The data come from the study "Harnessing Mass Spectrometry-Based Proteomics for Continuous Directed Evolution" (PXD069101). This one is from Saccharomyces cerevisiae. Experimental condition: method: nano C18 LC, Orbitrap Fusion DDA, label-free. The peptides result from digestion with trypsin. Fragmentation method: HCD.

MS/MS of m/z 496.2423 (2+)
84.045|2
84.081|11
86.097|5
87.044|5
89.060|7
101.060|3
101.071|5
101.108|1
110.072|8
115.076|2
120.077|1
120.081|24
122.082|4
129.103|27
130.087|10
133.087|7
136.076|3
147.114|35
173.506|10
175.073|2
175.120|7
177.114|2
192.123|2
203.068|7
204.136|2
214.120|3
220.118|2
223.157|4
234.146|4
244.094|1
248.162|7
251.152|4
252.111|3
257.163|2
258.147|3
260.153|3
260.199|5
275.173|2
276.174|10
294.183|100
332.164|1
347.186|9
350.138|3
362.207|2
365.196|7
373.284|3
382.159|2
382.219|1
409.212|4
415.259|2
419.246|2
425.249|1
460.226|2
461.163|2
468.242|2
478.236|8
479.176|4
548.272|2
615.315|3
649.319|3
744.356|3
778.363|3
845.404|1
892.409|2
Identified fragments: {"y1": 147.114, "y1-H2O": 129.103, "immonium K-NH3": 84.081, "y1-NH3": 130.087, "immonium Q": 101.071, "y2-NH3": 258.147, "y6": 649.319, "y7": 778.363, "b2": 214.120, "y5": 548.272, "y2-H2O": 257.163, "y8": 892.409, "y3": 362.207, "immonium E-H2O": 84.045, "y2": 275.173, "immonium K": 101.108}
Top hit: VNETGESQK (99%)
Modified residues: none
Elemental formula: C39H66N12O18
Backbone bonds with an ion: 7 of 8
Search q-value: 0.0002